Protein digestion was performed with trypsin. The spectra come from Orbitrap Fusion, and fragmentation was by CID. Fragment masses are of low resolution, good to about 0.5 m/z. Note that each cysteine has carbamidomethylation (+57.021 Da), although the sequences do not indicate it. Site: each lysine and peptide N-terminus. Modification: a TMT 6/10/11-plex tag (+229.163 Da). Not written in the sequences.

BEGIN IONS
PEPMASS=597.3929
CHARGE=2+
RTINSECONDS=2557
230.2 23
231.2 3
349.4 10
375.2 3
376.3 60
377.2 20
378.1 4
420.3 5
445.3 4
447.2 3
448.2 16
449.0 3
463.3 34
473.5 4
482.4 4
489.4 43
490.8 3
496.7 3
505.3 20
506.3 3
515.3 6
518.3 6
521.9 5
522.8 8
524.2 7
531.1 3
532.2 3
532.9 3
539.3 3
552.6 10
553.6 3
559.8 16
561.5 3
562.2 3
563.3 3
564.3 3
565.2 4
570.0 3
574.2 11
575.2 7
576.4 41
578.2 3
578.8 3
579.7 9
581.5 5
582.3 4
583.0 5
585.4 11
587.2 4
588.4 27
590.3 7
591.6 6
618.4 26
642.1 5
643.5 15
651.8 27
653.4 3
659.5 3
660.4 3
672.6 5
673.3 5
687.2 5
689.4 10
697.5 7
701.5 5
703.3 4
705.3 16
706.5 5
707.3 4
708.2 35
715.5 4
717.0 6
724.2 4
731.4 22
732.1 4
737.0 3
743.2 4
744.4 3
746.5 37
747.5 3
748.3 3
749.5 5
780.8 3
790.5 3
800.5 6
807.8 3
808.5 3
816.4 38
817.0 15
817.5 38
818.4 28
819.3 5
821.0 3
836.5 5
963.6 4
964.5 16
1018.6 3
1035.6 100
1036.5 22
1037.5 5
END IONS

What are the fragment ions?
y1 +K 376.3
y2 +S 463.3
y3 +I 576.4
y4 +L 689.4
y5 +G 746.5
y6 +A 817.5
b1 +F 377.2
b2 +A 448.2
b3 +G 505.3
b4 +L 618.4
b5 +I 731.4
y2-H2O 445.3
a1 349.4
a2 420.3
precursor-H2O++ 588.4
b1 isotope 378.1
b3 isotope 506.3
y5 isotope 747.5

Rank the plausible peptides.
FAGLISK
Probability correct: 99%
Other candidates: none

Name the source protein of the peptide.
Ribosomal protein uL3 glutamine methyltransferase (prmB, P39199), residues 125 to 131.

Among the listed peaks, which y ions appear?
y1, y2, y3, y4, y5 and y6.

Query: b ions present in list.
b1, b2, b3, b4 and b5.